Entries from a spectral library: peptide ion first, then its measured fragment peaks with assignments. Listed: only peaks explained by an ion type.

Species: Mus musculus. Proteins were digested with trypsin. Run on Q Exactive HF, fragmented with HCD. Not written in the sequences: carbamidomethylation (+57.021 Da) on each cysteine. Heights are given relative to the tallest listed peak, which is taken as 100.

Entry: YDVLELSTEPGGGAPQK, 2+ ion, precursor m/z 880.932
(129.10,80) [y1-18]
(130.09,40) [y1-17]
(136.08,70) [Y immonium]
(147.11,66) [y1]
(201.12,12) [internal LS]
(213.16,12) [internal VL]
(215.14,17) [internal LE-28]
(226.12,42) [internal PQ]
(243.13,24) [internal LE]
(279.10,62) [b2]
(340.16,16) [internal PGGGA]
(342.20,12) [internal VLE]
(372.22,82) [y3]
(378.16,66) [b3]
(711.38,100) [y8]
(1028.49,61) [y11]
(1141.57,40) [y12]
(1270.60,13) [y13]
Chance of being right: 99%

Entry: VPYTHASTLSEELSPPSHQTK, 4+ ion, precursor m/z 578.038
(129.10,28) [y1-18]
(130.09,10) [y1-17]
(136.08,12) [Y immonium]
(147.11,11) [y1]
(157.10,17) [internal SP-28]
(169.13,13) [a2]
(171.08,4) [internal ST-18]
(173.13,5) [internal LS-28]
(185.09,11) [internal SP]
(187.14,4) [internal TL-28]
(189.09,9) [internal ST]
(197.13,13) [b2]
(199.07,5) [internal SE-18]
(201.12,10) [internal LS]
(215.14,9) [internal TL]
(217.08,19) [internal SE]
(233.13,4) [y6^3]
(239.11,5) [internal TH]
(241.08,7) [internal EE-18]
(243.13,4) [internal EL]
(248.16,6) [y2]
(259.09,14) [internal EE]
(261.12,4) [internal PY]
(266.12,6) [internal HQ]
(346.12,20) [internal SEE]
(349.18,14) [y6^2]
(359.19,6) [y3-17]
(376.22,5) [y3]
(389.20,4) [y7-17^2]
(397.71,65) [y7^2]
(419.20,9) [internal PPSH]
(441.23,11) [y8^2]
(450.21,7) [internal PSHQ]
(488.24,9) [y18^4]
(499.23,6) [internal PYTH]
(513.28,8) [y4]
(520.26,5) [b10-18^2]
(547.26,7) [internal PPSHQ]
(570.26,11) [internal PYTHA]
(584.78,5) [b11-18^2]
(600.31,9) [y5]
(648.31,4) [internal PPSHQT]
(657.30,6) [internal PYTHAS]
(679.35,6) [y6-18]
(680.34,5) [y6-17]
(697.36,69) [y6]
(756.36,3) [b7]
(776.40,9) [y7-18]
(794.41,100) [y7]
(839.40,6) [b8-18]
(881.44,36) [y8]
(958.46,8) [b18-18^2]
(970.49,5) [b9]
(994.53,7) [y9]
(1039.50,5) [b10-18]
(1186.57,4) [b11]
Chance of being right: 99%